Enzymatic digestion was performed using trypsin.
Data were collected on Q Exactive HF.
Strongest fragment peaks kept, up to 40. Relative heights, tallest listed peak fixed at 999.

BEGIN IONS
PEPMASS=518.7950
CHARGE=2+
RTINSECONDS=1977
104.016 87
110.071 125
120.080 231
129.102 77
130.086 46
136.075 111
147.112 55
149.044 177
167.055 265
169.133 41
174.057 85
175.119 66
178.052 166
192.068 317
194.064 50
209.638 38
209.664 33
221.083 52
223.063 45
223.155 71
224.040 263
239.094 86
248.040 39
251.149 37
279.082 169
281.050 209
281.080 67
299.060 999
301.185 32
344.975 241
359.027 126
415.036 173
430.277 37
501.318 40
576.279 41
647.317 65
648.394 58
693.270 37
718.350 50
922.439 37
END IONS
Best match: HLYSIYLK
Match confidence: 90%
Mods: none
Calculated mass: 1035.5753 Da
Backbone bonds with an ion: 2 of 7
Order not fixed by the main ion series: H1-L2, Y3-L7
Peak assignments: 110.07 [imm. H], 129.10 [y(1)-18], 130.09 [y(1)-17], 136.08 [imm. Y], 147.11 [y(1)], 223.16 [a(2)], 251.15 [b(2)]
Likely also present: LGFAAGSMGPK, charge 2, m/z 518.27; its peaks: 301.19 [y(3)], 576.28 [y(6)], 647.32 [y(7)], 922.44 [y(10)]